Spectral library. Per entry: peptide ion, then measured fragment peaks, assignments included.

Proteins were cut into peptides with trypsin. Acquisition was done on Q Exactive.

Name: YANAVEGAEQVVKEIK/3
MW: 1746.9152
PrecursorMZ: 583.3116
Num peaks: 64
120.0809 15
129.1024 46 y1-H2O
130.0864 9 y1-NH3
136.0757 100 imm. Y
141.0657 5
143.1180 10
145.0974 4
147.1127 14 y1
150.0582 4
155.0815 6
157.1338 5
158.0923 12
169.1333 5
171.1130 7
173.0922 7
173.1286 7
175.1189 11
183.1129 4
183.1492 7
186.0873 19
195.0764 6
197.1288 7
199.1074 5
199.1807 8
201.0881 4
201.1231 15
207.1128 44 a2
211.1436 4
212.1032 4
213.0869 5
215.1392 6
217.0811 5
226.1188 8
227.1016 6
228.1706 4
229.1177 8
230.1135 12
235.1069 15 b2
240.0984 5 internal-EGA-H2O
240.1345 7
244.1302 4
251.1498 6
257.1247 10 internal-ANA
258.1089 7 internal-EGA
260.1967 12 y2
268.1299 4
285.1558 10 internal-NAV
311.1715 9
339.1666 5
342.1292 4
347.2039 4
349.1507 8 b3
371.2292 9 y3-H2O
389.2392 5 y3
434.2357 15
517.3352 10 y4
547.3209 14
596.2591 4
616.4047 8 y5
715.4750 5 y6
841.4434 5
972.5748 4 y8
1100.6331 8 y10
1229.6747 6 y11
ID confidence: 0.99

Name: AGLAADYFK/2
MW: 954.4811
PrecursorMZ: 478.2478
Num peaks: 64
120.0809 48 imm. F
129.0661 9 b2
129.1023 100 y1-H2O
130.0650 6
130.0864 18 y1-NH3
136.0757 48 imm. Y
141.0662 7
143.0821 6
143.1179 21
147.1128 26 y1
157.1336 13
159.0764 9
159.0916 8
169.0975 6
171.1126 10
175.1191 19
176.1070 9
183.1125 10
183.1493 27
185.0918 6
185.1281 9
187.0717 8
187.1076 20
187.1435 8
195.1127 6
197.1283 10
199.1071 5
201.1231 17
211.1447 8
213.0867 8
215.1392 11
216.4982 12
218.1498 6
221.1281 10
226.1188 7
226.1548 9
229.1179 11
229.1546 89
240.1339 7
242.1495 20 b3
251.1029 11
253.1651 5
258.1086 25 internal-AAD
272.1713 10
276.1707 6 y2-H2O
279.1342 11
283.1434 10
294.1811 31 y2
326.1710 9
350.1346 11 internal-ADY
393.1786 12
421.1689 7 internal-AADY
457.2434 19 y3
459.2610 7
470.3100 5
498.3081 5
572.2682 11 y4
614.3401 9
626.4358 6
627.4396 6
633.3655 6
643.3090 18 y5
714.3442 29 y6
747.3396 5
ID confidence: 0.99

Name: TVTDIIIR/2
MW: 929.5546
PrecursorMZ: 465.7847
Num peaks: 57
120.0810 6
128.1071 9
129.0661 1
129.1023 18
130.0865 2
136.0760 2
147.1128 2
155.1176 2
156.1134 2
158.0925 3 y1-NH3
159.0917 2
169.1332 1
171.0767 2
171.1491 3
173.1284 100 a2
175.1189 19 y1
183.1134 1 b2-H2O
185.1653 1
187.1077 3
189.0865 1 internal-TD-CO
197.1286 1
199.1337 1
199.1803 8 internal-II-CO
200.1394 1
201.1233 21 b2
212.1413 1
215.1015 1
215.1387 1
217.0814 4 internal-TD
227.1753 6 internal-II
228.1742 1
229.1185 3 internal-DI
229.1544 1
240.1336 1
242.1866 2
244.0921 1
245.0766 1
271.1763 9 y2-NH3
286.1392 1
288.2032 5 y2
302.1701 3 b3
312.1551 2 internal-TDI-H2O
330.1659 14 internal-TDI
331.2335 1
342.2023 1 internal-DII
384.2610 3 y3-NH3
401.2869 9 y3
415.2576 2 y7 2+
443.2496 5 internal-TDII
514.3710 39 y4
612.3669 1 y5-NH3
629.3981 11 y5
686.4204 4
712.4321 2 y6-H2O
730.4454 47 y6
740.4272 3
829.5148 1 y7
ID confidence: 0.99

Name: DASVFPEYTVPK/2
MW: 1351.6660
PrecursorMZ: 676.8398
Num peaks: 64
120.0810 61 imm. F
129.1024 70 y1-H2O
130.0500 19
136.0757 44 imm. Y
141.1022 21
143.1180 14
147.1129 12 y1
148.0605 22
155.0815 9
159.0764 37 a2
159.0918 32
159.1128 15
169.0972 12
169.1331 10
171.1129 13
173.0918 9
175.1197 11
183.1129 12
183.1491 22
185.0917 14
185.1648 15
187.0714 50 b2
187.1075 33
197.1285 14
199.1075 15
199.1803 17
201.1233 26
211.1440 11
213.0864 15
215.1389 19
226.1188 14
226.1550 10 y2-H2O
227.1025 42
227.1756 15
228.1345 10
229.1179 20
240.1343 14
241.0815 19
243.1329 14
244.0927 10
244.1309 12
244.1656 42 y2
251.1502 10
256.0927 100 b3-H2O
259.0928 34
274.1030 36 b3
286.1391 11
327.1668 12
346.0879 14
355.1614 31 b4-H2O
390.1652 32 internal-PEY
430.1912 9
457.2578 27
459.1663 10
473.2018 40
491.2122 18 internal-PEYT
562.2899 11
572.2715 23
590.2831 11 internal-PEYTV
658.9144 13
667.9205 12
833.4393 19 y7
955.5596 11
980.5168 9 y8
ID confidence: 0.99